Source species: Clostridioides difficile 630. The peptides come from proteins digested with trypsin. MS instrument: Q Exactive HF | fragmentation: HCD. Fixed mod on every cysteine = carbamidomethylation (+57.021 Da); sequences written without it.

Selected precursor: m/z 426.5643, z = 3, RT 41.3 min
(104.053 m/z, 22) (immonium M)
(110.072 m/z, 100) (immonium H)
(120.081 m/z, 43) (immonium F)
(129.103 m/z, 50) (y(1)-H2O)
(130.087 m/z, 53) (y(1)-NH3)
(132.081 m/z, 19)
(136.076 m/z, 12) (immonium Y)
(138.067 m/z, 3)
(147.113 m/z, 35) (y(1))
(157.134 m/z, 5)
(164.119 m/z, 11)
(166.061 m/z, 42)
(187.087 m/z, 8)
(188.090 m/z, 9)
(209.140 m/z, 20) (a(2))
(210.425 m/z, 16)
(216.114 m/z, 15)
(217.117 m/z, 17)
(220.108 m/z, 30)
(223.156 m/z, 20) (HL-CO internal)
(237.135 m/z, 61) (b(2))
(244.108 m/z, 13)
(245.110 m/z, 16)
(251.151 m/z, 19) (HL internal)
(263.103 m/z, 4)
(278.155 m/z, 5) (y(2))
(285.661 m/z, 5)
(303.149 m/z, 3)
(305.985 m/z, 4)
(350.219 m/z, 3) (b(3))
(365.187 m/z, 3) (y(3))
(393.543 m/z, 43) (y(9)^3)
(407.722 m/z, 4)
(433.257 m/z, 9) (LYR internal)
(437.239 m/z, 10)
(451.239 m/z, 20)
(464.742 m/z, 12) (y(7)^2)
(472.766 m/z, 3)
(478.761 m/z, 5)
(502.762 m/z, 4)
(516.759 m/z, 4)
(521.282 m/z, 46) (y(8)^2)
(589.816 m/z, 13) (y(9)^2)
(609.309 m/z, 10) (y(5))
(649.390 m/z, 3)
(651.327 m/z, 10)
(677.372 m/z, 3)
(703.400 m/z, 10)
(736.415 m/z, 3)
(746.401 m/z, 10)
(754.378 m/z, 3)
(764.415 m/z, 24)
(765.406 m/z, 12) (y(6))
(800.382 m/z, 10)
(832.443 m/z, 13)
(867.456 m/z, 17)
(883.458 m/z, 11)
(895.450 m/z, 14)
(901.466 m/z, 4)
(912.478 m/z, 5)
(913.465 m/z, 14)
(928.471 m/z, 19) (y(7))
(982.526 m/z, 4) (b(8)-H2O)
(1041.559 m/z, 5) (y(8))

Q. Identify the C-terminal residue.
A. K, lysine.

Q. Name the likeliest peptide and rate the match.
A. VHLYRPFSMK (prob. 0.99)